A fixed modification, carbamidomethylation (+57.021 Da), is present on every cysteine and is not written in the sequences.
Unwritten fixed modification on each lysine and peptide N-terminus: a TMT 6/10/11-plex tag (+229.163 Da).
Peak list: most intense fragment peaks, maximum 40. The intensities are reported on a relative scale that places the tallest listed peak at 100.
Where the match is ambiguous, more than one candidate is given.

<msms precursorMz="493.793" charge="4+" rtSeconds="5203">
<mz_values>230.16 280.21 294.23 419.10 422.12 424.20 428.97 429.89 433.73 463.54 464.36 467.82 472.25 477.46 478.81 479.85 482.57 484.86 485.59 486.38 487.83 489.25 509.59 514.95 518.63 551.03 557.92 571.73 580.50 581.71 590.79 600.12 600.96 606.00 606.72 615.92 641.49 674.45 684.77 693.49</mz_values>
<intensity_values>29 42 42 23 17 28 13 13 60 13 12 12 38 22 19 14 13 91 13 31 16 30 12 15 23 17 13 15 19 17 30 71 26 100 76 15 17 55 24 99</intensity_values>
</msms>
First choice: KPSSLGNRPSAPFR - 0.99
Modified residues: only the fixed ones; Formula: C82[13C]8H148N24[15N]2O23; Theoretical neutral mass: 1971.1420 Da; Matched intensity: 31%; Backbone bonds with an ion: 6 of 13; From protein: G-protein coupled receptor family C group 5 member B (Gprc5b, Q923Z0); Location: 366-379; Protein's organism: Mus musculus; Neutral mass: 1971.143 Da; Order not fixed by the main ion series: P2-S4, N7-R8, P9-F13
Ions assigned: 294.23: b1++, 433.73: b8+++, 486.38: b5++, 514.95: b6++, 557.92: y10++, 600.12: b13+++, 674.45: y6, 693.49: y13++

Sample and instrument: The biological material was derived from Mus musculus. Sample conditions: strain: NIH3T3; material: cell lysate; extract: biotinylated 20(S)-hydroxycholesterol probe pulldown; method: TMT10plex labelling, real-time search. The proteins were cleaved with trypsin. The data were collected using CID fragmentation. Fragment masses are of low resolution, good to about 0.5 m/z.